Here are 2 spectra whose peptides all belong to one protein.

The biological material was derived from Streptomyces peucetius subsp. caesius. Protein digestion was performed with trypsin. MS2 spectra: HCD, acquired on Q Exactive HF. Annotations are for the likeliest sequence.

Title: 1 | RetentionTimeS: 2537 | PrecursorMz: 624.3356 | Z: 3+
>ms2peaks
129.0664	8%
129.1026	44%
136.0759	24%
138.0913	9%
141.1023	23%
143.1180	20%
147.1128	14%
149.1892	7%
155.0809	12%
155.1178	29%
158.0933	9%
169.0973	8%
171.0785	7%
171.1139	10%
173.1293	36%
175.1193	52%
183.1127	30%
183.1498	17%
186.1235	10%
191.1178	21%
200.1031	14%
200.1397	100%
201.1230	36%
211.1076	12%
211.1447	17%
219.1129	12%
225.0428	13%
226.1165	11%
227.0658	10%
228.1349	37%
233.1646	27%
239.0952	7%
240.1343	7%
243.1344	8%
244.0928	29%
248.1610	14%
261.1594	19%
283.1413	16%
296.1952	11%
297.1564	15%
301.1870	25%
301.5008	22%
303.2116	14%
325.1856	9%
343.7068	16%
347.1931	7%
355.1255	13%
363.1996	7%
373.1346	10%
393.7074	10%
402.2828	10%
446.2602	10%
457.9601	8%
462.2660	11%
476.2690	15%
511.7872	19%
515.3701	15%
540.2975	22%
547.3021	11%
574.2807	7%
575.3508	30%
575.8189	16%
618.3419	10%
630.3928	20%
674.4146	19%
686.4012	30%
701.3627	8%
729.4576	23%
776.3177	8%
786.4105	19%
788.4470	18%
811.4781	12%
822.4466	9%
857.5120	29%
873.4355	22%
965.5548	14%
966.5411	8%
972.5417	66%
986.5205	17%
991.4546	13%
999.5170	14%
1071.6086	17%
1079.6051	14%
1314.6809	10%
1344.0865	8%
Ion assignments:
y1: 175.1193
y2: 303.2116
y3: 402.2828
y4: 515.3701
y5: 630.3928
y6: 729.4576
y7: 857.5120
y8: 972.5417
y9: 1071.6086
y11: 1314.6809
y14++: 822.4466
b2: 228.1349
y1-NH3: 158.0933
b2-NH3: 211.1076
b3-H2O: 297.1564
a2: 200.1397
parent-H2O+++: 618.3419
EDQ-H2O internal: 355.1255
EDQ internal: 373.1346
First choice: NLSIEDQVN(deam)QVDLVKR, probability 98%

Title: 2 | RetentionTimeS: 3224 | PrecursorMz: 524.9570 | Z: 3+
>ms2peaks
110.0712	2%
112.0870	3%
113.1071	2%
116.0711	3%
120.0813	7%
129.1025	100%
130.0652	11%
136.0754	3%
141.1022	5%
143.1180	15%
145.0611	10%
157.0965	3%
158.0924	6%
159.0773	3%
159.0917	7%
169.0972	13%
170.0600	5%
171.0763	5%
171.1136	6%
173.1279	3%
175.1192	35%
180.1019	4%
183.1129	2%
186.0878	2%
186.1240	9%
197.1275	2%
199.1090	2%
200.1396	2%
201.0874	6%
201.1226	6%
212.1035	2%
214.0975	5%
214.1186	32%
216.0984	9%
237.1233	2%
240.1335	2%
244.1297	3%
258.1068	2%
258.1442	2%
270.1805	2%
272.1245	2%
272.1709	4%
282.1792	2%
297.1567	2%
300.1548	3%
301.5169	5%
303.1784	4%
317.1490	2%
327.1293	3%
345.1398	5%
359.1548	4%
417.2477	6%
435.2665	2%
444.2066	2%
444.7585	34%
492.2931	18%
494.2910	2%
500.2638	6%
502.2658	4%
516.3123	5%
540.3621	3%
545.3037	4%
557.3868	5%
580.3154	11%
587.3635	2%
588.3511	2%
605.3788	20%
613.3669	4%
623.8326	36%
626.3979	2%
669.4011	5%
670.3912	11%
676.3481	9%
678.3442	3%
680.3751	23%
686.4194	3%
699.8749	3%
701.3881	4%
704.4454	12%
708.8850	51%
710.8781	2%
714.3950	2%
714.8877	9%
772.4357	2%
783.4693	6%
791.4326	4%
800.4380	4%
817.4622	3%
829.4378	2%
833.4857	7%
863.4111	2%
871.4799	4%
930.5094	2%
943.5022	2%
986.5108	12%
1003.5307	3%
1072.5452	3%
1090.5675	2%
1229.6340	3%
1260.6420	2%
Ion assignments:
y1: 175.1192
y4: 557.3868
y6: 817.4622
y7++: 444.7585
y8: 1003.5307
y8++: 502.2658
y10++: 580.3154
y11++: 623.8326
y12++: 680.3751
y13++: 708.8850
b1: 157.0965
b2: 214.1186
b13++: 699.8749
y1-NH3: 158.0924
y4-NH3: 540.3621
y5-NH3: 669.4011
y6-NH3: 800.4380
y7-NH3: 871.4799
y8-NH3: 986.5108
y11-NH3: 1229.6340
a1: 129.1025
a2: 186.1240
GI-CO internal: 143.1180
SG internal: 145.0611
GI internal: 171.1136
IS-CO internal: 173.1279
IS-H2O internal: 183.1129
IS internal: 201.1226
GIS-H2O internal: 240.1335
SGV internal: 244.1297
GIS internal: 258.1442
GVD internal: 272.1245
SGVD internal: 359.1548
imm. R-NH3: 112.0870
First choice: (cam)-VGISGVDAMELLRR, probability 85%

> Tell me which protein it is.
Inosine-5'-monophosphate dehydrogenase (guaB, A0ABY6IA49).

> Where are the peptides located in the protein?
NLSIEDQVNQVDLVKR (80-95), VGISGVDAMELLRR (170-183).

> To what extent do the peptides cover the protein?
The peptides cover 30 of the 499 residues, i.e. 6%.